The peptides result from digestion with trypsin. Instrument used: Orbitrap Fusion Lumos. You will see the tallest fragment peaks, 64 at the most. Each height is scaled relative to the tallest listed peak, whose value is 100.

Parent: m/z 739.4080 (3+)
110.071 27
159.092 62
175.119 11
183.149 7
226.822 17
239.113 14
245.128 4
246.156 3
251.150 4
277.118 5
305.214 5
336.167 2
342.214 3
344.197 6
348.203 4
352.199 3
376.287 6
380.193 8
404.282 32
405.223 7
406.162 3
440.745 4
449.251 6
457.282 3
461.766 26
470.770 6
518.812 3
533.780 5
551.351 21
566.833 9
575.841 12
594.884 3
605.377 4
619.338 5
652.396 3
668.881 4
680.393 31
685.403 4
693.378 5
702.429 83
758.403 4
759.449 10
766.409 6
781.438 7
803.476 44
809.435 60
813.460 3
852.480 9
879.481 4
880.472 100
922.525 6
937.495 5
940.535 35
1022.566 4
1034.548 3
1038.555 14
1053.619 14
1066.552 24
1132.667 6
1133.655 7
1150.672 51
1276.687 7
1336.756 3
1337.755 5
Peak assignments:
  175.119 y(1)+ +R
  246.156 y(2)+ +A
  605.377 y(5)+ +FVI
  702.429 y(6)+ +P
  803.476 y(7)+ +T
  940.535 y(8)+ +H
  470.770 y(8)++
  1053.619 y(9)+ +L
  1150.672 y(10)+ +P
  575.841 y(10)++
  1336.756 y(11)+ +W
  668.881 y(11)++
  404.282 b(1)+ +[TMTpro]-V
  551.351 b(2)+ +F
  680.393 b(3)+ +E
  809.435 b(4)+ +E
  880.472 b(5)+ +A
  1066.552 b(6)+ +W
  1276.687 b(8)+ +PL
  342.214 y(3)-NH3+
  685.403 y(6)-NH3+
  922.525 y(8)-H2O+
  461.766 y(8)-H2O++
  1132.667 y(10)-H2O+
  1133.655 y(10)-NH3+
  566.833 y(10)-H2O++
  376.287 a(1)+
  652.396 a(3)+
  781.438 a(4)+
  852.480 a(5)+
  1038.555 a(6)+
  239.113 HT internal
  245.128 PF internal
  251.150 LH internal
  277.118 FE internal
  336.167 HTP internal
  344.197 PFV internal
  348.203 PLH internal
  352.199 LHT internal
  406.162 FEE internal
  449.251 PLHT internal
  457.282 PFVI internal
  110.071 Imm-H
  159.092 Imm-W
  305.214 cleaved tag
  1337.755 y(11)+ 13C
Match: [TMTpro]-VFEEAWPLHTPFVIAR 0.99
Modifications: a TMTpro tag on the N-terminus
Mass error: -4.2 ppm
Intensity explained: 89%
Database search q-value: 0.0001
Measured neutral mass: 2215.202 Da
Order not fixed by the main ion series: F12-I14